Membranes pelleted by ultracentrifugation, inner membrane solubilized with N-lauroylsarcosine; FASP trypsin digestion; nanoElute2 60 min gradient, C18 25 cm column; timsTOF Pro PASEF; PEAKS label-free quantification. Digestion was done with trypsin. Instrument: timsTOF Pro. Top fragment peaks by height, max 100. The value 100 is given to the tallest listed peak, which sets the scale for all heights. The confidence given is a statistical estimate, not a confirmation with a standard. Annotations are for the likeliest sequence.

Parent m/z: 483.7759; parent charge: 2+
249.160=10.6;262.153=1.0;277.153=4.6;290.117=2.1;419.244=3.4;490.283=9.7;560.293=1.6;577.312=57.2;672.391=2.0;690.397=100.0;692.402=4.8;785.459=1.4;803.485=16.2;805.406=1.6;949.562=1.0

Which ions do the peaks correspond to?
{"419.244": "y3", "490.283": "y4", "577.312": "y5", "690.397": "y6", "803.485": "y7", "277.153": "b2", "560.293": "y5-NH3", "672.391": "y6-H2O", "785.459": "y7-H2O", "249.160": "a2", "290.117": "internal SAM"}

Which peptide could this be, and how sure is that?
1) YLLSAMLR (0.99)

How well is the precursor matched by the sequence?
From the calculated m/z, 483.7757, an error of +0.4 ppm follows.